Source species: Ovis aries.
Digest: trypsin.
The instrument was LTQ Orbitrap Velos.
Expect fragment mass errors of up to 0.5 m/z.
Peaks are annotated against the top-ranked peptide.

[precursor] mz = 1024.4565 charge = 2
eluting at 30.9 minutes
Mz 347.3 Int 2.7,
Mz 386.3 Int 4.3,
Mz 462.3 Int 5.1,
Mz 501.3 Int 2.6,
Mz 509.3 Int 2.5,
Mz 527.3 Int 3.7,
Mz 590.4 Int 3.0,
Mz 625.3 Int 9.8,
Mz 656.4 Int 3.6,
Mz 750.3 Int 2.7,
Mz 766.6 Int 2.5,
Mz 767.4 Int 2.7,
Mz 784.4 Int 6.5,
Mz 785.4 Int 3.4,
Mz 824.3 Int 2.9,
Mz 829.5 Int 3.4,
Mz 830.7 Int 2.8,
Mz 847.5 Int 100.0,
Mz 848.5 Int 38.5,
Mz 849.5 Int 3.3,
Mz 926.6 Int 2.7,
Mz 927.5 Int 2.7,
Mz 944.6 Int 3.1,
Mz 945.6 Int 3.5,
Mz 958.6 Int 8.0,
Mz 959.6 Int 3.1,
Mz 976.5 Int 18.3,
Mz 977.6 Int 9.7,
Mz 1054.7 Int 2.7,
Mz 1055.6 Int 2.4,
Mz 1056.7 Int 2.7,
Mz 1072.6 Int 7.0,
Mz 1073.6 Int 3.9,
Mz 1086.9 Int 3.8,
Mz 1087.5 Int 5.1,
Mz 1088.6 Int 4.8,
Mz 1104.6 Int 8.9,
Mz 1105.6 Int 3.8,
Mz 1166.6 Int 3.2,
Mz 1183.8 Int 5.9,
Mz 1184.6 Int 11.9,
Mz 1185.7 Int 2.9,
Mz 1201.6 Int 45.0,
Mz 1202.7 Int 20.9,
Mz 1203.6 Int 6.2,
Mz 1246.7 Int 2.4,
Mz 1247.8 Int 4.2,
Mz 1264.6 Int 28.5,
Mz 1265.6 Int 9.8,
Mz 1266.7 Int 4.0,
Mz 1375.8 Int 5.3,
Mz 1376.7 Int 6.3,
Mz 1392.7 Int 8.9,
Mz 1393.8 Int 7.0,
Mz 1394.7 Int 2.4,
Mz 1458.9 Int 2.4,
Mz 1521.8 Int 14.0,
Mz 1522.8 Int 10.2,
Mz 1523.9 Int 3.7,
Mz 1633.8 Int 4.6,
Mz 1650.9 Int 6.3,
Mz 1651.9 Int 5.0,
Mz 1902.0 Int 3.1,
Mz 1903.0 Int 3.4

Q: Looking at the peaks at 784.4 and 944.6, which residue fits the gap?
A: The step is 160.2; cysteine (C) with carbamidomethylation has residue mass 160.0 and matches it.

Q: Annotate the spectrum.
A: 347.3 -> y3+, 462.3 -> y4+, 590.4 -> y5+, 750.3 -> y6+, 847.5 -> y7+, 976.5 -> y8+, 1104.6 -> y9+, 1264.6 -> y10+, 1392.7 -> y11+, 1521.8 -> y12+, 527.3 -> b5+, 656.4 -> b6+, 784.4 -> b7+, 944.6 -> b8+, 1072.6 -> b9+, 1201.6 -> b10+, 1902.0 -> b16+, 829.5 -> y7-H2O+, 958.6 -> y8-H2O+, 1087.5 -> y9-NH3+, 1246.7 -> y10-H2O+, 1633.8 -> y13-NH3+, 509.3 -> b5-H2O+, 766.6 -> b7-H2O+, 767.4 -> b7-NH3+, 926.6 -> b8-H2O+, 927.5 -> b8-NH3+, 1054.7 -> b9-H2O+, 1184.6 -> b10-NH3+, 785.4 -> b7+ iso1, 848.5 -> y7+ iso1, 977.6 -> y8+ iso1, 1073.6 -> b9+ iso1, 1105.6 -> y9+ iso1, 1185.7 -> b10-NH3+ iso1, 1202.7 -> b10+ iso1, 1265.6 -> y10+ iso1, 1393.8 -> y11+ iso1, 1522.8 -> y12+ iso1, 1903.0 -> b16+ iso1

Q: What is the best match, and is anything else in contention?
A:
- VGQLEEQC(+57.02)QEPC(+57.02)QDTVK: 99%

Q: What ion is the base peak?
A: The ion at m/z 847.5 is y7+, corresponding to the last 7 residues (PCQDTVK), charge 1+.

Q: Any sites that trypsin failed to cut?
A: None.

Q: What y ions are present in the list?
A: y3, y4, y5, y6, y7, y8, y9, y10, y11 and y12.

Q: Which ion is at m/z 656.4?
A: Identity of m/z 656.4: b6+ - the first 6 residues (VGQLEE), charge 1+.